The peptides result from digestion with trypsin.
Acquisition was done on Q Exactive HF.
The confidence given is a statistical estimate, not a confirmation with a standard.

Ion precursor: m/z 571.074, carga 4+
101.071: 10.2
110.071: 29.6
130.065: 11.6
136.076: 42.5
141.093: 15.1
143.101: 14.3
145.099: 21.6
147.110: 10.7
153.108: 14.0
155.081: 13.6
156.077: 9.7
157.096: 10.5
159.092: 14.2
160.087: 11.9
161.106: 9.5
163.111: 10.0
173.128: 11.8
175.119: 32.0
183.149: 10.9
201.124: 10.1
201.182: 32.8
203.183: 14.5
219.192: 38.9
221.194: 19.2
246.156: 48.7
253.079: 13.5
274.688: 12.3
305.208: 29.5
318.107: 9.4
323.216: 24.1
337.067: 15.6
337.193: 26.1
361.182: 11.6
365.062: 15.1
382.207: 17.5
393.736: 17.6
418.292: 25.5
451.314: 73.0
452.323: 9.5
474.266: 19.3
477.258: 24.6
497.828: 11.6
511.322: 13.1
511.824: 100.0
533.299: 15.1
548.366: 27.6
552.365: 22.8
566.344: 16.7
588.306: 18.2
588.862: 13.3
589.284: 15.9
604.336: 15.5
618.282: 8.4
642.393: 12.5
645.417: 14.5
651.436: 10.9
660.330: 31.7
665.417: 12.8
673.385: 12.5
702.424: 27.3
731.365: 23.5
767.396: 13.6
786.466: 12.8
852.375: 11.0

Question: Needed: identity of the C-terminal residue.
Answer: The residue is arginine (R).

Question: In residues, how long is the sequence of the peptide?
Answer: Peptide length = 16 residues.

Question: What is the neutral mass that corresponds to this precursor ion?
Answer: M = (m/z − 1.00728) × 4 = 2280.267 Da.

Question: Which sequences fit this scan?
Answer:
1. (itraq8)-GDIK(itraq8)PGLNFAADIDAR [almost certain]

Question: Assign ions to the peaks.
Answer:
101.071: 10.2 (?)
110.071: 29.6 (?)
130.065: 11.6 (?)
136.076: 42.5 (?)
141.093: 15.1 (?)
143.101: 14.3 (?)
145.099: 21.6 (?)
147.110: 10.7 (?)
153.108: 14.0 (?)
155.081: 13.6 (?)
156.077: 9.7 (?)
157.096: 10.5 (?)
159.092: 14.2 (?)
160.087: 11.9 (?)
161.106: 9.5 (?)
163.111: 10.0 (?)
173.128: 11.8 (?)
175.119: 32.0 (y1)
183.149: 10.9 (?)
201.124: 10.1 (?)
201.182: 32.8 (?)
203.183: 14.5 (?)
219.192: 38.9 (?)
221.194: 19.2 (?)
246.156: 48.7 (y2)
253.079: 13.5 (?)
274.688: 12.3 (?)
305.208: 29.5 (?)
318.107: 9.4 (?)
323.216: 24.1 (?)
337.067: 15.6 (?)
337.193: 26.1 (?)
361.182: 11.6 (y3)
365.062: 15.1 (?)
382.207: 17.5 (int. PGLN)
393.736: 17.6 (?)
418.292: 25.5 (?)
451.314: 73.0 (?)
452.323: 9.5 (?)
474.266: 19.3 (y4)
477.258: 24.6 (b2)
497.828: 11.6 (?)
511.322: 13.1 (?)
511.824: 100.0 (b4++)
533.299: 15.1 (?)
548.366: 27.6 (?)
552.365: 22.8 (?)
566.344: 16.7 (?)
588.306: 18.2 (?)
588.862: 13.3 (b6++)
589.284: 15.9 (?)
604.336: 15.5 (?)
618.282: 8.4 (?)
642.393: 12.5 (?)
645.417: 14.5 (?)
651.436: 10.9 (?)
660.330: 31.7 (y6)
665.417: 12.8 (?)
673.385: 12.5 (?)
702.424: 27.3 (b8++)
731.365: 23.5 (y7)
767.396: 13.6 (?)
786.466: 12.8 (?)
852.375: 11.0 (?)

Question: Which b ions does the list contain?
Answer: b2, b4, b6 and b8.

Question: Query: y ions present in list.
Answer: y1, y2, y3, y4, y6 and y7.

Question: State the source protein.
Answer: Putative rRNA-processing EBP2-like protein (C7M84_010887, A0A3R7PM00), residues 41 to 56.

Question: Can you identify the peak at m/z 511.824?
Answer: The signal at m/z 511.824 corresponds to b4++, namely the first 4 residues (GDIK), charge 2+.